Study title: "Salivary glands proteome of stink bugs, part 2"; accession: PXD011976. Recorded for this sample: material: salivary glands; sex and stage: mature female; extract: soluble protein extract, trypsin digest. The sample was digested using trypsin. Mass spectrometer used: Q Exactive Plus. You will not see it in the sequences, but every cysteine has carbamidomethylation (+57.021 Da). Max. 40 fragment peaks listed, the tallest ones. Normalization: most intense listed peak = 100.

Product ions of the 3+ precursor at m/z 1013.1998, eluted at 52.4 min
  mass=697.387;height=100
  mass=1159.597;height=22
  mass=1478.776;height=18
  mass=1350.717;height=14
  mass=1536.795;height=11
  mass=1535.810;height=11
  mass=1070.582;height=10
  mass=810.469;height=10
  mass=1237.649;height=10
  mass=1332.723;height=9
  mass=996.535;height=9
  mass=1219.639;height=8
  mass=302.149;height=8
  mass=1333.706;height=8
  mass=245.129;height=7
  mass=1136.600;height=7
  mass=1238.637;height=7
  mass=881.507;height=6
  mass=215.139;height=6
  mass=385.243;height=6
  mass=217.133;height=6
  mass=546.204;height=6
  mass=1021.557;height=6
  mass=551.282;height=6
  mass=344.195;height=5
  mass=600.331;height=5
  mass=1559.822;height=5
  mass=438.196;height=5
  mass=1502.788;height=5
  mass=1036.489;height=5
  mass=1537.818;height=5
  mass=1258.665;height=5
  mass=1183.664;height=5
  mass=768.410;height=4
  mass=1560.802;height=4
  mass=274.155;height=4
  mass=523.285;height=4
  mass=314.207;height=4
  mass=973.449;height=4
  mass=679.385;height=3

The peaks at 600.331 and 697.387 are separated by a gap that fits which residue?
Gap: 97.056 | Match: proline (P) | Residue mass: 97.053

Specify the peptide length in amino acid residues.
28 residues in total.

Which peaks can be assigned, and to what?
y5	600.331
y6 +P	697.387
y7 +L	810.469
y8 +A	881.507
y9 +D	996.535
y10 +Y	1159.597
y11 +V	1258.665
y13 +PF	1502.788
y14 +G	1559.822
b2 +TL	215.139
b3 +V	314.207
b4 +A	385.243
b10	1021.557
b11 +D	1136.600
b12 +T	1237.649
b13 +I	1350.717
b14 +Q	1478.776
b15 +G	1535.810
b15++	768.410
b23++	1219.639
y6-H2O	679.385
b13-H2O	1332.723
int(PF-CO)	217.133
int(PF)	245.129
int(GPF)	302.149
int(PFV)	344.195
int(PPDQ)	438.196
int(PPDQI)	551.282

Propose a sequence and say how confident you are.
TLVAIGTHDLDTIQGPFVYDALPPDQIK [99%]

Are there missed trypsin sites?
Missed sites: 0.

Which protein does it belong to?
Phenylalanine--tRNA ligase beta subunit (NEZAVI_LOCUS14094, A0A9P0HQ38), residues 157 to 184.